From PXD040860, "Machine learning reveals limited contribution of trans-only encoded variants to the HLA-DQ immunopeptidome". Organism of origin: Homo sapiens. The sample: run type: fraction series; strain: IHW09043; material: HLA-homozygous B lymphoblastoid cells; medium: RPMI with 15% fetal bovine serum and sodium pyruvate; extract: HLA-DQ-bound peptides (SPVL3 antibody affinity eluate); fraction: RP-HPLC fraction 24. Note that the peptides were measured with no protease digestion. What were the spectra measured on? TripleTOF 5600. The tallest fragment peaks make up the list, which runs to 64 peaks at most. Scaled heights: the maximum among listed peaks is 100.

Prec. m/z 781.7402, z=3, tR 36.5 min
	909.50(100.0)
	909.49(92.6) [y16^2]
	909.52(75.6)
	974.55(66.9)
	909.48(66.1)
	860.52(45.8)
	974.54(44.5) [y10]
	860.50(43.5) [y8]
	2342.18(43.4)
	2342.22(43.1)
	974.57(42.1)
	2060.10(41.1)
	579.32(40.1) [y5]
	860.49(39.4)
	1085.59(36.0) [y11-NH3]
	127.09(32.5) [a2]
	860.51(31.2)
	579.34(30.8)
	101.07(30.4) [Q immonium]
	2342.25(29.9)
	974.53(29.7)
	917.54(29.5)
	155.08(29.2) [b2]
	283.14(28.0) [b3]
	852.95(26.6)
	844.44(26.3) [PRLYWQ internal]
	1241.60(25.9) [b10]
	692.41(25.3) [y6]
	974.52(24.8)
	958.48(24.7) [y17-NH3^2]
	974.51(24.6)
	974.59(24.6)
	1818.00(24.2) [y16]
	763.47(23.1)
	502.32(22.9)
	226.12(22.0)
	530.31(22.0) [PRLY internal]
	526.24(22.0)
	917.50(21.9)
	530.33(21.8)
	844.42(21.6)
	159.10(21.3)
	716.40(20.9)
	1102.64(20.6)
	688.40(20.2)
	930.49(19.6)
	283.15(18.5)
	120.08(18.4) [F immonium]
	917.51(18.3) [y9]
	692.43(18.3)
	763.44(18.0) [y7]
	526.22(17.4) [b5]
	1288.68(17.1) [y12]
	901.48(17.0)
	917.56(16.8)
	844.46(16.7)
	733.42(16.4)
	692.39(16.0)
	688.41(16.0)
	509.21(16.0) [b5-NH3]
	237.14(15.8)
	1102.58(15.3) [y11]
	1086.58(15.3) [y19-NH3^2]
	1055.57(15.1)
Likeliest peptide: GPQQDPRLYWQGGPALGRSFL 0.99
Mods: none; Chemical formula: C107H159N31O29; Error: +2.9 ppm; Matched intensity: 35%; Cleavages seen: 11 of 20; Protein match: CD70 antigen (CD70, P32970); Residues: 66-86; Species: Homo sapiens